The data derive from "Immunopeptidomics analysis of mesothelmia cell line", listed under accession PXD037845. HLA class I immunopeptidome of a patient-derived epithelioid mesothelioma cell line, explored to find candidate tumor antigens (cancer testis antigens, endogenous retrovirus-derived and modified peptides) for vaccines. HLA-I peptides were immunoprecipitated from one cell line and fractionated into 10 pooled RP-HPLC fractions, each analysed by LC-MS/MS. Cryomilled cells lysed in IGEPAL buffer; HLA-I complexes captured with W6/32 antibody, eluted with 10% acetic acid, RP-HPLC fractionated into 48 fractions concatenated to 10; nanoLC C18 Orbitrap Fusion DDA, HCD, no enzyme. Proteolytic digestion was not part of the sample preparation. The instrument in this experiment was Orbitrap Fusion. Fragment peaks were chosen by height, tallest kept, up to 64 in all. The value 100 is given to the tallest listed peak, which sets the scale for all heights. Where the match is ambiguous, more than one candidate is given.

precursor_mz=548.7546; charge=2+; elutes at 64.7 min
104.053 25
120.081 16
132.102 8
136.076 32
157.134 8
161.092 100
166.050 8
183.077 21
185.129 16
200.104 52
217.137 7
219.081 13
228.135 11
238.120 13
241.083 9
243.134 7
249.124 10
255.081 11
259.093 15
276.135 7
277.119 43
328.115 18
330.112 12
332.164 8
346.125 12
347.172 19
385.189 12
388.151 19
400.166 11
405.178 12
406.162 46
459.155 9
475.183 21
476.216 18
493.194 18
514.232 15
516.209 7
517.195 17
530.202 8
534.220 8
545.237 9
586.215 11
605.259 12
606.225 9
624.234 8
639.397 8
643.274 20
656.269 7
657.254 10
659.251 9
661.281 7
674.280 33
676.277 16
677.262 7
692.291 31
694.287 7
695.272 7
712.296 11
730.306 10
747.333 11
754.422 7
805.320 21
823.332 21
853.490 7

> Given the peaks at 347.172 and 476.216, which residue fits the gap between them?
Observed 129.044, residue mass 129.043, matched to glutamate (E).

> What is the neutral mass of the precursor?
Computed: 1095.495 Da. Method: (m/z − 1.00728) × 2.

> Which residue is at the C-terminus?
Alanine [A].

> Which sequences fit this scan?
AQFEESMIAA
P(correct): 99%

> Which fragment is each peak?
104.053 Imm-M, 120.081 Imm-F, 161.092 y2, 183.077 b2-NH3, 200.104 b2, 328.115 internal EES-H2O, 332.164 internal SMI, 346.125 internal EES, 347.172 b3, 388.151 internal FEE-H2O, 405.178 internal QFE, 406.162 internal FEE, 476.216 b4, 493.194 internal FEES, 534.220 internal QFEE, 605.259 b5, 674.280 b6-H2O, 692.291 b6, 805.320 b7-H2O, 823.332 b7

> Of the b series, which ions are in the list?
b2, b3, b4, b5, b6 and b7.

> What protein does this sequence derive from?
Pre-mRNA-splicing factor SYF1 (XAB2, Q9HCS7), residues 300 to 309.